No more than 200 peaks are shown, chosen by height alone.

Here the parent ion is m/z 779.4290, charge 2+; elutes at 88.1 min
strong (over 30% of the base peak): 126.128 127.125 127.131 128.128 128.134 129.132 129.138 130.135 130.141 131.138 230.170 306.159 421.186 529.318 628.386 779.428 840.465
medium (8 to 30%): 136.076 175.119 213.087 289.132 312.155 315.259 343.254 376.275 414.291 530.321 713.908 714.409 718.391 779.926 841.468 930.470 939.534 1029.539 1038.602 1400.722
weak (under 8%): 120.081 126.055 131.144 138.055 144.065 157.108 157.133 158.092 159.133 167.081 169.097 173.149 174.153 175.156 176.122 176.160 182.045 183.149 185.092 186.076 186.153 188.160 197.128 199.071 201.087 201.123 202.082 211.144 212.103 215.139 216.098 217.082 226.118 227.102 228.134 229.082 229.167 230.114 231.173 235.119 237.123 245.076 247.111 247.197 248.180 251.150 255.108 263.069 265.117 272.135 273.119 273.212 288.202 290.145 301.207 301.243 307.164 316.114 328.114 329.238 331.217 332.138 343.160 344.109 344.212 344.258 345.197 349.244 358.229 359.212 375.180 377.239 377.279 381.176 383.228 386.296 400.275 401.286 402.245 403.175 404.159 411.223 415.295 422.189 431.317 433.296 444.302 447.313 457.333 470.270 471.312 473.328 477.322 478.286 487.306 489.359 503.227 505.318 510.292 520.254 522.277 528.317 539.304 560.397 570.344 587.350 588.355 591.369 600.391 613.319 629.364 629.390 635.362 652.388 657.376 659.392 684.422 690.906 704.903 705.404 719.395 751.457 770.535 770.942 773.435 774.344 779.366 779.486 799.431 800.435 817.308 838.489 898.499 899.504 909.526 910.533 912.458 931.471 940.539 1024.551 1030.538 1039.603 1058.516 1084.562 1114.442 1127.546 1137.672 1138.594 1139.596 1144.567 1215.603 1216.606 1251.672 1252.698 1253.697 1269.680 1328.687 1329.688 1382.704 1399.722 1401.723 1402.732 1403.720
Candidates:
1. (+229.16)-IADVPDVVVDRM | very high, 99%
Mods: a TMT 6/10/11-plex tag on the N-terminus | Formula: C65[13C]4H117N16[15N]O21S | Precursor mass error: -0.0 ppm | Bond coverage: 10 of 11 | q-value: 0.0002
Labelled peaks: 306.159: y2, 421.186: y3, 520.254: y4, 718.391: y6, 930.470: y8, 1029.539: y9, 1144.567: y10, 1215.603: y11, 343.254: b1, 414.291: b2, 529.318: b3, 628.386: b4, 840.465: b6, 939.534: b7, 1038.602: b8, 1137.672: b9, 1252.698: b10, 704.903: b11++, 289.132: y2-NH3, 403.175: y3-H2O, 404.159: y3-NH3, 503.227: y4-NH3, 912.458: y8-H2O, 1127.546: y10-NH3, 315.259: a1, 386.296: a2, 600.391: a4, 779.428: prec++, 185.092: internal-PD-CO, 197.128: internal-VP, 213.087: internal-PD, 272.135: internal-DR, 312.155: internal-DVP, 411.223: internal-VPDV, 470.270: internal-VVDR, 510.292: internal-PDVVV, 230.170: cleaved tag, 126.128: tag reporter, 127.125: tag reporter, 127.131: tag reporter, 128.128: tag reporter, 128.134: tag reporter, 129.132: tag reporter, 129.138: tag reporter, 130.135: tag reporter, 130.141: tag reporter, 131.138: tag reporter, 131.144: tag reporter, 231.173: cleaved tag isotope, 307.164: y2 isotope, 344.258: b1 isotope, 415.295: b2 isotope, 422.189: y3 isotope, 530.321: b3 isotope, 629.390: b4 isotope, 705.404: b11++ isotope, 719.395: y6 isotope, 779.926: prec++ isotope, 841.468: b6 isotope, 931.471: y8 isotope, 940.539: b7 isotope, 1030.538: y9 isotope, 1039.603: b8 isotope, 1216.606: y11 isotope, 1253.697: b10 isotope

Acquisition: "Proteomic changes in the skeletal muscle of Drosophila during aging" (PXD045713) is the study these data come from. Sample from Drosophila melanogaster. Thoraces (50 per sample) homogenised in 8 M urea, LysC/trypsin digestion, TMT 10-plex labelling, pooled, basic pH reverse-phase fractionation, acidic pH C18 nanoLC-MS/MS on Orbitrap Fusion, data-dependent HCD. Experimental condition: run type: fraction series; strain: w1118; material: thorax (skeletal muscle), male; mixed conditions: age 1 week and 8 weeks; fraction: 10. The digestion used trypsin. Mass spectrometer Orbitrap Fusion, fragmentation HCD.